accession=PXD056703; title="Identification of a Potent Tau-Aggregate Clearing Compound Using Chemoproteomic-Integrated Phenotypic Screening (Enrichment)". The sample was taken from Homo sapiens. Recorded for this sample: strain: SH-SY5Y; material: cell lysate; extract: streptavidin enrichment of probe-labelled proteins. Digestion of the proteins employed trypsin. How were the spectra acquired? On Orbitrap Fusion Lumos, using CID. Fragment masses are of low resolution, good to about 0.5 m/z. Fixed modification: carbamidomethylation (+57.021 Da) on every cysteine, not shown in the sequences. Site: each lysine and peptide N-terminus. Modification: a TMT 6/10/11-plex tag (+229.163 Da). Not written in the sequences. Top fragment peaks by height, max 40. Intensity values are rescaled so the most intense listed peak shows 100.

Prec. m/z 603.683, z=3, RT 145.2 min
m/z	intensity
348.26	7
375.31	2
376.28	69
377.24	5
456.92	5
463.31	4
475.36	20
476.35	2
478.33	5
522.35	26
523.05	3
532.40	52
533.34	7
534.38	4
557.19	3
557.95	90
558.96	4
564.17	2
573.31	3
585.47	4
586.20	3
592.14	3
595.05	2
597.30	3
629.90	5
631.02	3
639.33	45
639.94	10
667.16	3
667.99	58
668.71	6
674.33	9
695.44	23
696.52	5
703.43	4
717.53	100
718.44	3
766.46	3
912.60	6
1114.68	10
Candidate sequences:
1) LDNLLNMAYGVK | 99%
PTMs: only the fixed ones | Elemental formula: C76[13C]8H139N17[15N]2O22S | Observed mass: 1808.027 Da
Identified fragments: 376.28 is y1 +K | 475.36 is y2 +V | 532.40 is y3 +G | 695.44 is y4 +Y | 348.26 is y4^2 | 766.46 is y5 +A | 912.60 is b6 | 456.92 is b6^2 | 522.35 is b7^2 +M | 1114.68 is b8 +A | 557.95 is b8^2 | 639.33 is b9^2 +Y | 667.99 is b10^2 +G | 717.53 is b11^2 +V | 377.24 is y1 M+1 | 476.35 is y2 M+1 | 533.34 is y3 M+1 | 696.52 is y4 M+1